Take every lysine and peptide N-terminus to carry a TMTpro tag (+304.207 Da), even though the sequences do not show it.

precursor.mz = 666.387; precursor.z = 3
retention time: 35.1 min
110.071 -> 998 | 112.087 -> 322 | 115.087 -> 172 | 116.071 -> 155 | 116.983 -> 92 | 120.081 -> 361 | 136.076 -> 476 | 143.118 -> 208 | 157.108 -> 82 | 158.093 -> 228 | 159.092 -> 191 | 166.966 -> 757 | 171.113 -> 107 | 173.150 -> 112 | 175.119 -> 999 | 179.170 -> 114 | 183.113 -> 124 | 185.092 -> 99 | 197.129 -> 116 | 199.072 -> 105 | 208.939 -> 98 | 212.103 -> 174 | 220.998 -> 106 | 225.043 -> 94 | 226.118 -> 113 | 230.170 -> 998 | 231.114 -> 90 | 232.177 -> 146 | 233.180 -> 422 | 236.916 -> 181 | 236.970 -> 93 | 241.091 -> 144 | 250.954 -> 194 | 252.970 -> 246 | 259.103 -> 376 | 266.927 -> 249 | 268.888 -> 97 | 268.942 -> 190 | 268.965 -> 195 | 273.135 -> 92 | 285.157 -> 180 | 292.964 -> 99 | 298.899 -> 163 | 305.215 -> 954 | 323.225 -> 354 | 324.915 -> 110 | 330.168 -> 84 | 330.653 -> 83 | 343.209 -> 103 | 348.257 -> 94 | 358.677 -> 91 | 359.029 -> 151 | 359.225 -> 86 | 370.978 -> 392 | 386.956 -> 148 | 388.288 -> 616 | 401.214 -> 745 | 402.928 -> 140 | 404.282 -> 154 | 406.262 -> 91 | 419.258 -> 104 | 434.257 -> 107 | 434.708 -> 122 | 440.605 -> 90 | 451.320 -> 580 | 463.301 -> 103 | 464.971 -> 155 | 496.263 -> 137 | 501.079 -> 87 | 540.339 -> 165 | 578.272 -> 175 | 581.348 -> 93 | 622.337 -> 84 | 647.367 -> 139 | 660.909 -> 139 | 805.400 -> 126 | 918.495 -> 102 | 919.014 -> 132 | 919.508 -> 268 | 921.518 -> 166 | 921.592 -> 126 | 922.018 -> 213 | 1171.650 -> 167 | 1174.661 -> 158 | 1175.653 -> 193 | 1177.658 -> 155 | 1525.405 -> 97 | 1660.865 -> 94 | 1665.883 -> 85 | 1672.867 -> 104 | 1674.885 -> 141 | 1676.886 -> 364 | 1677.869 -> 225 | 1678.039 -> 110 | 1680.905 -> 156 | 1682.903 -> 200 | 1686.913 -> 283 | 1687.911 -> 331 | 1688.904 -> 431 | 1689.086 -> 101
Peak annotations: 175.119: y1+ +R; 578.272: y5+; 805.400: y7+ +QV; 647.367: b4+; 540.339: b5++ +K; 660.909: b7++ +LQ; 157.108: y1-H2O+; 158.093: y1-NH3+; 330.168: y6-H2O++; 112.087: immonium R-NH3; 305.215: intact tag
Putative peptide: GEGVKLQVMANSR 0.90
Modifications: only the fixed ones | Elemental formula: C73[13C]14H151N21[15N]4O25S | Monoisotopic mass: 1996.1385 Da | Bonds covered: 6 of 12 | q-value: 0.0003 | Source protein: Lysine--tRNA ligase (KARS1, Q15046) | Location: 149-161 | Protein's organism: Homo sapiens

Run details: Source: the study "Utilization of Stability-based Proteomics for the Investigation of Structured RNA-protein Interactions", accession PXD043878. Sample from Homo sapiens. Experimental condition: strain: LNCaP; material: nuclear lysate. The proteins underwent trypsin digestion. Instrument = Orbitrap Exploris 480; fragmentation = HCD.